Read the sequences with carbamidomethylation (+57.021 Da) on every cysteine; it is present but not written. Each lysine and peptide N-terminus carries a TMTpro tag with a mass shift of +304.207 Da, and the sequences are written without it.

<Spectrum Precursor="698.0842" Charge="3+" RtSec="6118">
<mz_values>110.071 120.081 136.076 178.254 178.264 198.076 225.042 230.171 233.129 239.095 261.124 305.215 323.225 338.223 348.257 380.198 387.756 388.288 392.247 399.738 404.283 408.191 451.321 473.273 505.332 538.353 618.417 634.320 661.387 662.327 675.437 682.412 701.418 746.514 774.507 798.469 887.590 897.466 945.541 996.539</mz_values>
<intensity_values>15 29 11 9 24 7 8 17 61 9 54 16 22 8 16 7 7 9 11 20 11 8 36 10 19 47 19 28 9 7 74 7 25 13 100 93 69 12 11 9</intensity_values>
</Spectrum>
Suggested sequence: SIIGVIPYFPYSK [almost certain, 99%]
Modified residues: only the fixed ones | Calculated monoisotopic mass: 2091.2265 Da | Error: +2.0 ppm | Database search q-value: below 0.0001 | Source protein: Phosphoribosyl pyrophosphate synthase-associated protein 2 (Prpsap2, Q8R574) | Protein positions: 103-115
Peak identities:
Imm-F 120.08
Imm-Y 136.08
internal-PY-28 233.13
internal-PY 261.12
cleaved tag 305.22
b1 392.25
y4^2+ 399.74
internal-PYF 408.19
y1 451.32
y5^2+ 473.27
b2 505.33
y2 538.35
b3 618.42
b4 675.44
y3 701.42
a5 746.51
b5 774.51
y4 798.47
b6 887.59
y5 945.54

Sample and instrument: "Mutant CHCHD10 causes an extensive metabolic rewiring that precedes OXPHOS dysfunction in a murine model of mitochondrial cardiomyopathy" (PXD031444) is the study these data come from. Sample: Mus musculus. Sample conditions: material: heart. Proteolysis was carried out with trypsin. Recorded with HCD fragmentation (instrument: Orbitrap Fusion Lumos).